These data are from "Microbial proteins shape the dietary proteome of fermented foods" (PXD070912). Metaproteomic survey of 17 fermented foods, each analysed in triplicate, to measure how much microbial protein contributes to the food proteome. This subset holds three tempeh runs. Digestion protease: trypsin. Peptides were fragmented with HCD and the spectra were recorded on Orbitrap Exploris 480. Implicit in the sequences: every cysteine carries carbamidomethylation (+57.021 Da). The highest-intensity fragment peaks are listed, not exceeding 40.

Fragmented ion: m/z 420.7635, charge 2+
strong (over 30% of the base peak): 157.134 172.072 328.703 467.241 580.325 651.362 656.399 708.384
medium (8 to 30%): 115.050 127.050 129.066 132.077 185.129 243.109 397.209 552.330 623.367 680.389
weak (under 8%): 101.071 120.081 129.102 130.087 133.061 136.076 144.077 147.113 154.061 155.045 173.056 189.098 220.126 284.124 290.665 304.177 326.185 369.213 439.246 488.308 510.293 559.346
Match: ALPADLIK (prob. 0.95)
PTMs: none
Formula: C39H69N9O11
Precursor mass error: +0.9 ppm
Share of listed intensity explained: 25%
Residues whose order the peaks leave open: A1-L2, D5-I7
Peaks accounted for: 328.70 is y6^2, 157.13 is a2, 656.40 is y6, 397.21 is internal LPAD, 185.13 is b2, 129.10 is y1-18, 559.35 is y5, 284.12 is internal PAD, 147.11 is y1, 510.29 is internal PADLI, 488.31 is y4, 130.09 is y1-17